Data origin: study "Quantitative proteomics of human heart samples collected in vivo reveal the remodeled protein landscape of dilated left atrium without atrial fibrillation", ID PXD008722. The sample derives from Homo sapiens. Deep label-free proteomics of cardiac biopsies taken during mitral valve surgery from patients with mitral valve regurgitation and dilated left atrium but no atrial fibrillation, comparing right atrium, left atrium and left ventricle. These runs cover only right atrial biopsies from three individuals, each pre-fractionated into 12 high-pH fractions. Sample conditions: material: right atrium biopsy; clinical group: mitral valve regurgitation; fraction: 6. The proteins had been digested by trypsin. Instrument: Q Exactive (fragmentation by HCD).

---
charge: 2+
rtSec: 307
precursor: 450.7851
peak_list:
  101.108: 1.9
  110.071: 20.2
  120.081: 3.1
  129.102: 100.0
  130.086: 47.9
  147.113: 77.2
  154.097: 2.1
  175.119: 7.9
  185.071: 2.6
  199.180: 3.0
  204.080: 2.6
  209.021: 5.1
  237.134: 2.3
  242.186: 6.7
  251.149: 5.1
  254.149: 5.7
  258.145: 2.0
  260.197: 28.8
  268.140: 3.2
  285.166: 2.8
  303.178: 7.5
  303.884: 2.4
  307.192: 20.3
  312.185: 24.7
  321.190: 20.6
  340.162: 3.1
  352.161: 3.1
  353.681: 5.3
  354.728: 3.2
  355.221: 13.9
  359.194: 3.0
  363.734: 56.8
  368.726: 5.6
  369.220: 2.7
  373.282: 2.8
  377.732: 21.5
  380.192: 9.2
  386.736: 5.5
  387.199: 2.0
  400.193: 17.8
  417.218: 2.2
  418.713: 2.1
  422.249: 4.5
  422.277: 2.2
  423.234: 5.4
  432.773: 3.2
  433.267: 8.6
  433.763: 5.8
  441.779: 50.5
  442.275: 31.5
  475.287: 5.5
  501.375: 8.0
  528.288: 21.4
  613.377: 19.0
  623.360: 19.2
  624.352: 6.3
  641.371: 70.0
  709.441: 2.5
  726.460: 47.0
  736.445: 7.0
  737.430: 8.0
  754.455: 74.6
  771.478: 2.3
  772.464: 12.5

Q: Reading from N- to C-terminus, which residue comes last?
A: The residue is lysine (K).

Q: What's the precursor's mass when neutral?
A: 899.556 Da, the result of (m/z minus 1.00728) times 2.

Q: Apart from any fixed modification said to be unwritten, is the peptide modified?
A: Modifications to report: none.

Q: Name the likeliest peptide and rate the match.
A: QRDKLIK
ID confidence: 0.99

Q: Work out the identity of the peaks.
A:
101.108	K immonium
129.102	y1-H2O
130.086	y1-NH3
147.113	y1
242.186	y2-H2O
260.197	y2
268.140	b2-NH3
285.166	b2
312.185	b5-H2O++
321.190	b5++
368.726	b6-H2O++
369.220	b6-NH3++
373.282	y3
377.732	b6++
400.193	b3
441.779	parent-H2O++
442.275	parent-NH3++
501.375	y4
528.288	b4
613.377	a5
623.360	b5-H2O
641.371	b5
726.460	a6
736.445	b6-H2O
737.430	b6-NH3
754.455	b6

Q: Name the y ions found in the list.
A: y1, y2, y3 and y4.